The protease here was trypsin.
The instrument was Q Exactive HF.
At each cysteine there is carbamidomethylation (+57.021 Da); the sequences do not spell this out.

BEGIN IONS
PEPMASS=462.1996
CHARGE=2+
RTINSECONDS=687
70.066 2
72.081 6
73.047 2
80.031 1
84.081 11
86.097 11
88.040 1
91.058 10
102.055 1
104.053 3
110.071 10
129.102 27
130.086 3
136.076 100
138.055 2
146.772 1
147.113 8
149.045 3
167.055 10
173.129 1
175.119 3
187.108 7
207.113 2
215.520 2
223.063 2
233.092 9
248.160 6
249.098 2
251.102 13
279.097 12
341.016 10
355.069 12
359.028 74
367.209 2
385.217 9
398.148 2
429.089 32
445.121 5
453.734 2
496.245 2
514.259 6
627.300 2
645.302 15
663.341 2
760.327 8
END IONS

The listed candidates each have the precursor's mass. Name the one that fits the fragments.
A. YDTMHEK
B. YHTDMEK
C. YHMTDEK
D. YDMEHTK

The answer is D. Looking at matched b and y ions, we get 4 for A, 2 for B, 2 for C and 7 for D.

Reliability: firm, 99%
Matched peaks:
m/z 136.076: imm. Y
m/z 129.102: y1-H2O
m/z 645.302: y5
m/z 251.102: a2
m/z 279.097: b2
m/z 84.081: imm. K-NH3
m/z 110.071: imm. H
m/z 385.217: y3
m/z 147.113: y1
m/z 760.327: y6
m/z 248.160: y2
m/z 514.259: y4
m/z 130.086: y1-NH3
m/z 104.053: imm. M
m/z 367.209: y3-H2O
m/z 627.300: y5-H2O
m/z 398.148: int. MEH
m/z 496.245: y4-H2O
m/z 102.055: imm. E
m/z 88.040: imm. D